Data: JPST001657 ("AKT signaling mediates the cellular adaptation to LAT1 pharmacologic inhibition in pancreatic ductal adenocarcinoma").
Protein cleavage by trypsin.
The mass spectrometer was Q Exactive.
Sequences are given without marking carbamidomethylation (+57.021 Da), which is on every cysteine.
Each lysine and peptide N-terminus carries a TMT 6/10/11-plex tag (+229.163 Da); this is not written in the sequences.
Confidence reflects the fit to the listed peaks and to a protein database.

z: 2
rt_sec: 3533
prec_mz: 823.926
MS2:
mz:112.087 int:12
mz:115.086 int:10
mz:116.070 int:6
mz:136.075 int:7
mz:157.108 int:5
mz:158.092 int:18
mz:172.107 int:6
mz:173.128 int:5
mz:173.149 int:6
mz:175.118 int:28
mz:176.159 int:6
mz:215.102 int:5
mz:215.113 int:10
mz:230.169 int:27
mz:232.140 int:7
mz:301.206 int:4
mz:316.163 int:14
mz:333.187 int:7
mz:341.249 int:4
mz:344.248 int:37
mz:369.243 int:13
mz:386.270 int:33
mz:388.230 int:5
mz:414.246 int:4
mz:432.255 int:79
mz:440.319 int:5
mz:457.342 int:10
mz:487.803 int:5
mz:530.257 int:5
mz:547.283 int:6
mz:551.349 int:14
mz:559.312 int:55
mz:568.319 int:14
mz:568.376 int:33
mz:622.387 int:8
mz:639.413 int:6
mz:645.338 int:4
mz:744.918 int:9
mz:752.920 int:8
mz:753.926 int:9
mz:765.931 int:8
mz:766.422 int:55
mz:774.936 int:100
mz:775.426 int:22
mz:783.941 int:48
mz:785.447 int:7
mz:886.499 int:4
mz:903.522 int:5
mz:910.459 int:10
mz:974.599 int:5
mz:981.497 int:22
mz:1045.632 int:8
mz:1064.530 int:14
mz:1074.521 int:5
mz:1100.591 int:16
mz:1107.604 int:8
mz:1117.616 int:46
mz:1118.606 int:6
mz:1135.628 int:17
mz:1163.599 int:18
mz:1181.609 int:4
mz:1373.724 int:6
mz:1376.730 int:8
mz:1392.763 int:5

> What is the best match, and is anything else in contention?
RVT[+79.9663]AYTVDVTGR [firm]

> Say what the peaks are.
y1 (175.118), y2 (232.140), y3 (333.187), y4 (432.255), y5 (547.283), y8 (910.459), y9 (981.497), b1 (386.270), y1-H2O (157.108), y1-NH3 (158.092), y2-NH3 (215.113), y3-NH3 (316.163), y4-H2O (414.246), y5-NH3 (530.257), y10-H3PO4 (1064.530), y11-H3PO4 (1163.599), b3-H3PO4 (568.376), b4-H3PO4 (639.413), b6-H3PO4 (903.522), b8-H3PO4 (1117.616), b8-H3PO4 2+ (559.312), a2 (457.342), p-H3PO4 2+ (774.936), int VD (215.102), imm. R-NH3 (112.087), imm. Y (136.075), tag ion (230.169)

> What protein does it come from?
Neuroblast differentiation-associated protein AHNAK (AHNAK, Q09666), residues 156 to 167.

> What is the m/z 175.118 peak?
At m/z 175.118 the ion is y1, which denotes the last residue (R), charge 1+.